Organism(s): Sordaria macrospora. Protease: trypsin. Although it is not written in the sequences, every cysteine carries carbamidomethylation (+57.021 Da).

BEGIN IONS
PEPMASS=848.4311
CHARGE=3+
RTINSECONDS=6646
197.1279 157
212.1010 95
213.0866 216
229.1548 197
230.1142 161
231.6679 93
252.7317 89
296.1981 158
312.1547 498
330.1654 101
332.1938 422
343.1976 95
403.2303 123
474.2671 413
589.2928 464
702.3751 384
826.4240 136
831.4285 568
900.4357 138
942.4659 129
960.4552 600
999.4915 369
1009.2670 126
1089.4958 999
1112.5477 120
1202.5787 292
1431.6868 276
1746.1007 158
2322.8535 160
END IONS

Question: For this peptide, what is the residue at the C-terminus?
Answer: K, lysine.

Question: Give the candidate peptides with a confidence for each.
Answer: {"ETVLSGPTDVITQLEEELN[+0.9840]AAGQK": "99%"}

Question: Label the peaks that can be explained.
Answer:
332.19,y3
403.23,y4
474.27,y5
589.29,y6
702.38,y7
831.43,y8
960.46,y9
1089.50,y10
1202.58,y11
1431.69,y13
330.17,b3
900.44,b9
999.49,b10
942.47,y9-H2O
213.09,b2-H2O
312.15,b3-H2O
212.10,internal TQ-H2O
230.11,internal TQ
343.20,internal ITQ